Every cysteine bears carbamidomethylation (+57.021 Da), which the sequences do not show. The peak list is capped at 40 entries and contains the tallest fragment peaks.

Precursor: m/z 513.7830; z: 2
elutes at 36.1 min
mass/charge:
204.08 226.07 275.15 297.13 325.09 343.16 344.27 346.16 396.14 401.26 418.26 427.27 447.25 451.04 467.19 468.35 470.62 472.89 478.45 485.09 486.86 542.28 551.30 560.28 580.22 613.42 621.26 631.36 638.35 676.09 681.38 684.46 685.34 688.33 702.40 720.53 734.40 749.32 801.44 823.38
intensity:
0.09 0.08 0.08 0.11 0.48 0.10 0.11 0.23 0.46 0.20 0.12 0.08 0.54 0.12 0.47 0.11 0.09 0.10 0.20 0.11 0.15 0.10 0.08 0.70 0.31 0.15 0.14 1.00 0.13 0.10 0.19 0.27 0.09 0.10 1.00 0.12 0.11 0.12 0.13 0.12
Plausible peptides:
1) NE[Dehydrated]VAALTAAGK [fairly confident, 90%]
Monoisotopic mass: 1025.5506 Da | Mass error: +0.9 ppm | Explained intensity: 72% | Backbone bonds with an ion: 8 of 10 | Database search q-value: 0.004 | Taxon: Mus musculus | Stretches of unproven order: N1-E2, G10-K11
Annotation: y2 204.08; y3 275.15; y4 346.16; y5 447.25; y6 560.28; y7 631.36; y8 702.40; y9 801.44; y9^2 401.26; b2 226.07; b3 325.09; b4 396.14; b5 467.19; b6 580.22; b7 681.38; b9 823.38; y6-H2O 542.28; b8-H2O 734.40; a3 297.13; b5 13C 468.35

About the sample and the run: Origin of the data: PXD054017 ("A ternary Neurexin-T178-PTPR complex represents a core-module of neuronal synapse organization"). Species listed for the study: Mus musculus and Rattus norvegicus. Recorded for this sample: material: brain membrane fraction; treatment: affinity purification with anti-TAFA1; method: Orbitrap Elite, CID top10. The protein sample was treated with trypsin for digestion. Fragmentation was carried out by CID. MS2 resolution: low (0.5 m/z tolerance).